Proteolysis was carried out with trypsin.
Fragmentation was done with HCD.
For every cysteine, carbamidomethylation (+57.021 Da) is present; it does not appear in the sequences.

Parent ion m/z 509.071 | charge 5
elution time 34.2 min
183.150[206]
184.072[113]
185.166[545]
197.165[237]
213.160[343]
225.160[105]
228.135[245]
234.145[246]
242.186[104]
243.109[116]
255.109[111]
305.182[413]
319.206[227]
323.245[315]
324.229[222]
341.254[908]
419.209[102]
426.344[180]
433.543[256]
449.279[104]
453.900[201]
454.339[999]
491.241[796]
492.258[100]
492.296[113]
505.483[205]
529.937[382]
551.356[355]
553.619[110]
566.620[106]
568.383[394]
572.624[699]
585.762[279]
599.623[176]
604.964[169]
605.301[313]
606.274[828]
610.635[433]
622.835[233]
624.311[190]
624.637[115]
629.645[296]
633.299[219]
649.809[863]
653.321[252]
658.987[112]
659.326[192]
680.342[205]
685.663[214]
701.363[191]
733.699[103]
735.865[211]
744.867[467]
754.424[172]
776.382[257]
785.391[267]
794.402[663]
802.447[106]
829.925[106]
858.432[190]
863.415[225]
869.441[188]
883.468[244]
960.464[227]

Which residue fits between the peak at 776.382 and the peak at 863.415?
The gap is 87.033, which matches serine (S), residue mass 87.032.

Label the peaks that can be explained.
185.166 -> internal-LV-28, 213.160 -> internal-LV, 225.160 -> b2-17, 228.135 -> internal-IN, 234.145 -> y2, 242.186 -> b2, 243.109 -> internal-NGA, 305.182 -> y3, 319.206 -> b6-18(2+), 323.245 -> b3-18, 324.229 -> b3-17, 341.254 -> b3, 426.344 -> a4, 453.900 -> y13(3+), 454.339 -> b4, 491.241 -> y5, 529.937 -> y15(3+), 551.356 -> b5-17, 553.619 -> y16(3+), 568.383 -> b5, 572.624 -> y17(3+), 606.274 -> y6, 610.635 -> y18(3+), 622.835 -> y12(2+), 629.645 -> y19(3+), 680.342 -> y13(2+), 735.865 -> y14-18(2+), 744.867 -> y14(2+), 776.382 -> y8, 785.391 -> y15-18(2+), 794.402 -> y15(2+), 829.925 -> y16(2+), 858.432 -> y17(2+), 863.415 -> y9, 960.464 -> y10

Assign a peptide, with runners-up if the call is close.
KLVINSGNGAVEDRKPSGLN[Deamidated]GEASK, very high

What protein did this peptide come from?
CD44 antigen (CD44, P16070), residues 681 to 705.

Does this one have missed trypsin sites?
Missed cleavage count: 2; located after K1 and R14.

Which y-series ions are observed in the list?
y2, y3, y5, y6, y8, y9, y10, y12, y13, y14, y15, y16, y17, y18 and y19.